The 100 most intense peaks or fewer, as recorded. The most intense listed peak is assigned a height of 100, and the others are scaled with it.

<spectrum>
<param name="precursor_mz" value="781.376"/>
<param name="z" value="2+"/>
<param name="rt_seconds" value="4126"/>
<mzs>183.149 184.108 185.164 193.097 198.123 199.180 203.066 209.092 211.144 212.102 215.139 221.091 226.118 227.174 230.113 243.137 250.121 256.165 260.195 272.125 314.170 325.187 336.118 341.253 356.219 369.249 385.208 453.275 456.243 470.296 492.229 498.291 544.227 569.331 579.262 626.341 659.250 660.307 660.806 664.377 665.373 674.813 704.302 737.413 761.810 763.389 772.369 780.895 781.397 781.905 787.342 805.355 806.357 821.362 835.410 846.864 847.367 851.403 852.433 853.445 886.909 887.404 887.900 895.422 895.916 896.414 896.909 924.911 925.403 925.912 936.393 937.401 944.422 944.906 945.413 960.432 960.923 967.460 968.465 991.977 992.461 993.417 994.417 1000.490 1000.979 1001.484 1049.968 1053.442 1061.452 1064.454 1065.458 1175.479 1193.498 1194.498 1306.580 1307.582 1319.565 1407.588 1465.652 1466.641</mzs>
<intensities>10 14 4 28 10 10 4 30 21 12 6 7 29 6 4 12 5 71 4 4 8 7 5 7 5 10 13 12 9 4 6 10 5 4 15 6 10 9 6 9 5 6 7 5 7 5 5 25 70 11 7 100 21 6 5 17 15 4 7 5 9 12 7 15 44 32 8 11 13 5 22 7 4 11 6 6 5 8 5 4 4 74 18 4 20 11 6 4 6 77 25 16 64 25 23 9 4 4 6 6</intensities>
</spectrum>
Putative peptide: AALLEAGMPESTEDK - very high, 99%
Modified residues: none
Formula: C65H108N16O26S
Theoretical neutral mass: 1560.7341 Da
Bond coverage: 8 of 14
Precursor neutral mass: 1560.737 Da
Fragment ions:
199.18  internal-LL-CO
227.17  internal-LL
256.17  b3+
314.17  internal-LEA
341.25  a4+
356.22  internal-LLE
369.25  b4+
470.30  a5+
492.23  y4+
498.29  b5+
544.23  internal-PESTE
569.33  b6+
579.26  y5+
659.25  internal-PESTED
772.37  precursor-H2O++
787.34  y7-H2O+
805.36  y7+
806.36  y7+ isotope
936.39  y8+
937.40  y8+ isotope
993.42  y9+
994.42  y9+ isotope
1064.45  y10+
1065.46  y10+ isotope
1175.48  y11-H2O+
1193.50  y11+
1194.50  y11+ isotope
1306.58  y12+
1307.58  y12+ isotope

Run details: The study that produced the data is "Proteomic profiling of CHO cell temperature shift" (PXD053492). Origin (species): Cricetulus griseus. The sample: strain: CHO-K1 (monoclonal antibody producing); material: cells; medium: SFM-II; treatment: 37 °C (no shift). The protein sample was treated with trypsin for digestion. Data were collected with HCD fragmentation on Orbitrap Eclipse.